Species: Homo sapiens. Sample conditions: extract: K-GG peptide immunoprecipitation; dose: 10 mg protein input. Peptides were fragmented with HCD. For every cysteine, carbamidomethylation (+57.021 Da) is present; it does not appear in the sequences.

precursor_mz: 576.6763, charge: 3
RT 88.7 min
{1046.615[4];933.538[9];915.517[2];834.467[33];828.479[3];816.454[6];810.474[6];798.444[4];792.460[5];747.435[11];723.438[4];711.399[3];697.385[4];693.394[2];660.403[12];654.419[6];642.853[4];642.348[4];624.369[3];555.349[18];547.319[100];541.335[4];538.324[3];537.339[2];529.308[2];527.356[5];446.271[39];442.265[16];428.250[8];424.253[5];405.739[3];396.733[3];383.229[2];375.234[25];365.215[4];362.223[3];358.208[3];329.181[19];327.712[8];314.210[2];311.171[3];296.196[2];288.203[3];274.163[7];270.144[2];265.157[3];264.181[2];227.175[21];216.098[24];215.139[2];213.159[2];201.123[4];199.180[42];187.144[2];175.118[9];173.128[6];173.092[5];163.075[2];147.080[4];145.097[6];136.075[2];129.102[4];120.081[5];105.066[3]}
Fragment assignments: 145.097 -> int. TA-CO, 173.092 -> int. TA, 173.128 -> int. SI-CO, 175.118 -> y(1), 187.144 -> int. IT-CO, 199.180 -> int. LI-CO, 201.123 -> int. SI, 213.159 -> int. IV, 215.139 -> int. IT, 227.175 -> int. LI, 265.157 -> y(5)-H2O(2+), 274.163 -> y(5)(2+), 288.203 -> y(2), 358.208 -> y(3)-NH3, 365.215 -> y(7)-H2O(2+), 375.234 -> y(3), 428.250 -> int. QIVS, 446.271 -> y(4), 529.308 -> y(5)-H2O, 547.319 -> y(5), 660.403 -> y(6), 747.435 -> y(7), 816.454 -> y(8)-H2O, 834.467 -> y(8), 915.517 -> y(9)-H2O, 933.538 -> y(9), 1046.615 -> y(10)
Best match: NRLIGQIVSSITASLR
Confidence in the match: 99%
PTMs: none; Molecular formula: C74H134N24O23; Error: +1.0 ppm; Explained intensity: 65%; Measured neutral mass: 1727.007 Da; Order not fixed by the main ion series: N1-Q6